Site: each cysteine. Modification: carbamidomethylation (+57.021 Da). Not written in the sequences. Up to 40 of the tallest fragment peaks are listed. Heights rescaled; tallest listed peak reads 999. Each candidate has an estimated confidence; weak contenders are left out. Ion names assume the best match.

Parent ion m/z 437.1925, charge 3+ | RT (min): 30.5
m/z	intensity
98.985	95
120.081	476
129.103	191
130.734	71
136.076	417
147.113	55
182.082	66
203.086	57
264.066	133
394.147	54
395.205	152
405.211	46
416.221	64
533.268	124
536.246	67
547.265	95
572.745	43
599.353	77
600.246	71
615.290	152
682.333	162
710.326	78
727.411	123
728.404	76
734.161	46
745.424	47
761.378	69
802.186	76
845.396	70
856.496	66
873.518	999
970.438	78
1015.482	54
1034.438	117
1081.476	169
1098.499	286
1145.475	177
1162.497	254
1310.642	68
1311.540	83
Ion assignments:
| m/z | ion |
|---|---|
| 600.246 | y4 |
| 1034.438 | y7 |
| 1162.497 | y8 |
| 547.265 | b4 |
| 710.326 | b5 |
| 536.246 | y4-CH4SO |
| 970.438 | y7-CH4SO |
| 1098.499 | y8-CH4SO |
| 1145.475 | y8-NH3 |
| 572.745 | y8-H2O++ |
| 682.333 | a5 |
| 120.081 | immonium F |
| 136.076 | immonium Y |
Best hit: FQRDYYDRM(ox) - 95%
Modifications: oxidation on M9
Mass error: -0.0 ppm
Matched intensity: 41%
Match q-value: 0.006

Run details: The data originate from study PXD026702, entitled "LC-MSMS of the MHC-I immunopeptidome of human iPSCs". Organism(s): Homo sapiens. Protease treatment was omitted before the peptides were measured. Recorded on Q Exactive HF.